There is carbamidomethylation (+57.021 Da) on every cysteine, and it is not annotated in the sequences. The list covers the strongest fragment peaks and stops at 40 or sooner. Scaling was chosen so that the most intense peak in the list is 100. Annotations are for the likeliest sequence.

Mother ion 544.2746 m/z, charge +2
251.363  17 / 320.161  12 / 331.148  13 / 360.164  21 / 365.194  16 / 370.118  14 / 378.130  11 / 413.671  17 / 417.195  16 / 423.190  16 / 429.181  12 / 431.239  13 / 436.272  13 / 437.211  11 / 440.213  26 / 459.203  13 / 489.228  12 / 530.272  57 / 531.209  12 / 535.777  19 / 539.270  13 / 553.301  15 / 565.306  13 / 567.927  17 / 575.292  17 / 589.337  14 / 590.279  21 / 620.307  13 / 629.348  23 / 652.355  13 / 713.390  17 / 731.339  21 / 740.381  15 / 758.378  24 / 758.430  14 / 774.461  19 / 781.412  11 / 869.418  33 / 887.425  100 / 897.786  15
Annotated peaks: 887.425 is y8; 530.272 is y5; 869.418 is y8-H2O; 758.378 is y7; 629.348 is y6; 360.164 is y3; 417.195 is y4; 740.381 is y7-H2O; 459.203 is b4
What it could be:
  TVEEVLGHFG, confident
Mods: none; Chemical formula: C49H74N12O16; Calculated mass: 1086.5346 Da; Bond coverage: 6 of 9; From protein: Sarcoplasmic/endoplasmic reticulum calcium ATPase 2 (ATP2A2, P16615); Organism: Homo sapiens

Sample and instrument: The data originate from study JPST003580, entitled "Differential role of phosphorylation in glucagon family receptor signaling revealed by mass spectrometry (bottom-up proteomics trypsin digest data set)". Sample source (organism): Homo sapiens. The sample: strain: FreeStyle 293-F; material: cells; treatment: vehicle (DMSO); time: 10 min. Proteolysis: trypsin.